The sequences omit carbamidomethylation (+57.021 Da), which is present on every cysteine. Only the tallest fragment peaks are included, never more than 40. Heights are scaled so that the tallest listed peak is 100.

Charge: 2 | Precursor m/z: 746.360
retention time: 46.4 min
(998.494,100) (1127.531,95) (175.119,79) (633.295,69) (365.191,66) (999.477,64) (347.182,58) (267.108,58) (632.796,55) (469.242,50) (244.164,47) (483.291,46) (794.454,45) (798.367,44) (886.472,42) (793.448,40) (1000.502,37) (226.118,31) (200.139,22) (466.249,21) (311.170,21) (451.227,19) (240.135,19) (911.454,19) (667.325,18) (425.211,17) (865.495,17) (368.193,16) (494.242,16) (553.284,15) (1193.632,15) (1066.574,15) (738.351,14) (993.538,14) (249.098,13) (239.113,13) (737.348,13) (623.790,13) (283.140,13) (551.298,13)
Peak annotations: [(175.12, "y1"), (466.25, "y4"), (553.28, "y5"), (667.33, "y6"), (798.37, "y7"), (911.45, "y8"), (998.49, "y9"), (1127.53, "y10"), (632.80, "y11^2+"), (365.19, "b3"), (494.24, "b4"), (623.79, "y11-H2O^2+"), (347.18, "b3-H2O"), (200.14, "a2"), (737.35, "parent-H2O^2+"), (239.11, "HE-CO internal"), (249.10, "HE-H2O internal"), (267.11, "HE internal"), (633.30, "y11^2+ 13C")]
Leading candidate: NLHESLMNSPGHR
Confidence in the match: near certain, 99%
PTMs: none | Chemical formula: C61H98N22O20S | Theoretical neutral mass: 1490.7048 Da | Cleavages seen: 9 of 12 | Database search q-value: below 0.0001 | Protein's organism: Ruegeria pomeroyi | Neutral mass: 1490.705 Da | Residues whose order the peaks leave open: N1-L2, P10-H12

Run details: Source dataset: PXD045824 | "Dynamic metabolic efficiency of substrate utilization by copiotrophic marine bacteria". Species in the dataset: Alteromonas macleodii and Ruegeria pomeroyi DSS-3. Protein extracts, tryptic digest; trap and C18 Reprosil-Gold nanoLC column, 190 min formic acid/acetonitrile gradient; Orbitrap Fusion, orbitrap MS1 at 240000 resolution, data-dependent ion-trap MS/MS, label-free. Recorded for this sample: strain: DSS-3; material: cells; medium: acetate. Peptides were produced with trypsin as the protease. Acquisition instrument: Orbitrap Fusion.